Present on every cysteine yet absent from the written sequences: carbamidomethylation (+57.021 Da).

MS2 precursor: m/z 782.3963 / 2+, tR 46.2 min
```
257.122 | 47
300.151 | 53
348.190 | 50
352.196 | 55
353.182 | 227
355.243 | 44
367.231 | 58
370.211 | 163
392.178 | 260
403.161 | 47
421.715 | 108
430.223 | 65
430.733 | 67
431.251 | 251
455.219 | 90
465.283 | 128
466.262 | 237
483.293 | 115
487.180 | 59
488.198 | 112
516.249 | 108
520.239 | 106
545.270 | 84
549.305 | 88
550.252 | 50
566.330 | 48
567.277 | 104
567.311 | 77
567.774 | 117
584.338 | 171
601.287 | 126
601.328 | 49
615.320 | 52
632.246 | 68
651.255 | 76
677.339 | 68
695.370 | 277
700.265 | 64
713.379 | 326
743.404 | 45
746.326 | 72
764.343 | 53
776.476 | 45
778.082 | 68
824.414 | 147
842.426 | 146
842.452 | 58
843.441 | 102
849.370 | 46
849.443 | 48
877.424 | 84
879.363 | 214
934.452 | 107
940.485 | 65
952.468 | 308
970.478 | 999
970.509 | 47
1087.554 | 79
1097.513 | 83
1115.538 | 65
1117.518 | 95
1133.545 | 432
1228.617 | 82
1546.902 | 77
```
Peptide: QQILTEEQYLDAL
P(correct): 99%
Other possibilities: nothing close
PTMs: none; Molecular formula: C69H110N16O25; Mass error: -3.0 ppm; Share of listed intensity explained: 61%; Cleavages seen: 8 of 12; From protein: DNA-directed RNA polymerase subunit beta' (rpoC, P0A8T8); Neutral mass: 1562.778 Da; Cleavage: one end was not made by the enzyme; Order not shown by the fragments: L10-L13
Fragment assignments: 431.251 (y4) | 257.122 (b2) | 370.211 (b3) | 483.293 (b4) | 584.338 (b5) | 713.379 (b6) | 842.426 (b7) | 970.478 (b8) | 1133.545 (b9) | 300.151 (y3-18) | 352.196 (b3-18) | 353.182 (b3-17) | 465.283 (b4-18) | 466.262 (b4-17) | 566.330 (b5-18) | 567.311 (b5-17) | 695.370 (b6-18) | 824.414 (b7-18) | 952.468 (b8-18) | 1115.538 (b9-18) | 1228.617 (b10-18) | 392.178 (internal YLD) | 488.198 (internal TEEQ) | 520.239 (internal QYLD)

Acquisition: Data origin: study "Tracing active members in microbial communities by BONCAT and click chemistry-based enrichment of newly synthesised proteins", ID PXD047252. Species in the dataset: Saccharomyces cerevisiae and Escherichia coli str. K-12 substr. W3110. Recorded for this sample: extract: newly synthesised protein eluate (amino acid-blocked streptavidin beads). Digest: trypsin. Which instrument? Bruker Daltonics timsTOF series.